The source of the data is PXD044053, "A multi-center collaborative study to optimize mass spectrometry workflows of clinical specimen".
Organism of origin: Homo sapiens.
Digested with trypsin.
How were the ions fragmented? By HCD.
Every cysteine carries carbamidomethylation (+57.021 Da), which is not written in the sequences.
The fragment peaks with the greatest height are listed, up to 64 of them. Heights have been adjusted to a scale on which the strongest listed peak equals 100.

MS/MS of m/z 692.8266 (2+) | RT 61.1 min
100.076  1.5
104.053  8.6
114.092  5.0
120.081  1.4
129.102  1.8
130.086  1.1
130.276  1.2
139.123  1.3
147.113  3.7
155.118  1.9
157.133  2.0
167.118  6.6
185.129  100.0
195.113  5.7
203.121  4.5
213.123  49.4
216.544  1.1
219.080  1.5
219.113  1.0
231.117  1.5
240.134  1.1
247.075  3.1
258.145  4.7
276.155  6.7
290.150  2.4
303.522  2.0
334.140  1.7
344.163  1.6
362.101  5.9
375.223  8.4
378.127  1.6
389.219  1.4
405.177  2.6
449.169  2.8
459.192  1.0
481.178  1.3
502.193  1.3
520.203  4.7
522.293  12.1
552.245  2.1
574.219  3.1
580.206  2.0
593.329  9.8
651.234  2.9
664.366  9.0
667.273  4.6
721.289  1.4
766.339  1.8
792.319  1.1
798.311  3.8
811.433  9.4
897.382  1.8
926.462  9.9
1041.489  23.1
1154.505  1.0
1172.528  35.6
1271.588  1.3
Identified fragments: 147.113 y1; 276.155 y2; 375.223 y3; 522.293 y4; 593.329 y5; 664.366 y6; 811.433 y7; 926.462 y8; 1041.489 y9; 1172.528 y10; 1271.588 y11; 213.123 b2; 344.163 b3; 459.192 b4; 574.219 b5; 721.289 b6; 792.319 b7; 129.102 y1-H2O; 130.086 y1-NH3; 258.145 y2-H2O; 195.113 b2-H2O; 185.129 a2; 203.121 int. VM-CO; 219.080 int. MD-CO; 219.113 int. FA; 231.117 int. VM; 247.075 int. MD; 290.150 int. FAA; 334.140 int. DFA; 362.101 int. MDD; 378.127 int. DDF; 389.219 int. AAFV; 405.177 int. DFAA; 449.169 int. DDFA; 104.053 M immonium; 120.081 F immonium
Best hit: [Acetyl]-AVMDDFAAFVEK
Assignment confidence: medium, 75%
Alternatives: -